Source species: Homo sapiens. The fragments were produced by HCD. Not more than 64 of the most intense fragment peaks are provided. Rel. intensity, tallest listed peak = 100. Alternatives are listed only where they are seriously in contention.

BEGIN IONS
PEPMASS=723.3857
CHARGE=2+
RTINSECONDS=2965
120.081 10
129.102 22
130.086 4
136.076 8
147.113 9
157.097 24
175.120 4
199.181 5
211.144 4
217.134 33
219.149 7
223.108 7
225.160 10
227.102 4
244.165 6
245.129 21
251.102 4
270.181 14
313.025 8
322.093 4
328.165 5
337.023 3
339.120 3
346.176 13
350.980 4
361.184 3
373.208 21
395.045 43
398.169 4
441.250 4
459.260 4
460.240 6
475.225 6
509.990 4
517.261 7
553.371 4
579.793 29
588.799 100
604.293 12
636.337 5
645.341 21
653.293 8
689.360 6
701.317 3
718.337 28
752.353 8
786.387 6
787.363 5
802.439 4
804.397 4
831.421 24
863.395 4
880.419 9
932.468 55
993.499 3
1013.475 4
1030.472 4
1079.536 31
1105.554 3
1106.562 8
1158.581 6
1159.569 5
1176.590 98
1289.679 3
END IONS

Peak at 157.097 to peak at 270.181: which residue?
Gap: 113.084 | Match: leucine or isoleucine (L/I) | Residue mass: 113.084

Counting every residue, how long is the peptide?
A total of 14 residues.

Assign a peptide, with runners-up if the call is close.
GVLPFTLNSGSPEK - 99%

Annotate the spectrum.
[(120.081, "imm. F"), (129.102, "a2"), (130.086, "y1-NH3"), (147.113, "y1"), (157.097, "b2"), (211.144, "internal-LP"), (217.134, "internal-PF-CO"), (227.102, "internal-PE"), (245.129, "internal-PF"), (270.181, "b3"), (328.165, "internal-PFT-H2O"), (346.176, "internal-PFT"), (373.208, "y3"), (459.260, "internal-LPFT"), (460.240, "y4"), (517.261, "y5"), (579.793, "y11-H2O 2+"), (588.799, "y11 2+"), (604.293, "y6"), (636.337, "y12-H2O 2+"), (645.341, "y12 2+"), (718.337, "y7"), (831.421, "y8"), (932.468, "y9"), (1079.536, "y10"), (1158.581, "y11-H2O"), (1159.569, "y11-NH3"), (1176.590, "y11"), (1289.679, "y12")]

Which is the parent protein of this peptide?
Condensin-2 complex subunit D3 (NCAPD3, P42695), residues 1374 to 1387.

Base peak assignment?
The m/z 588.799 peak is y11 2+, meaning the last 11 residues (PFTLNSGSPEK), charge 2+.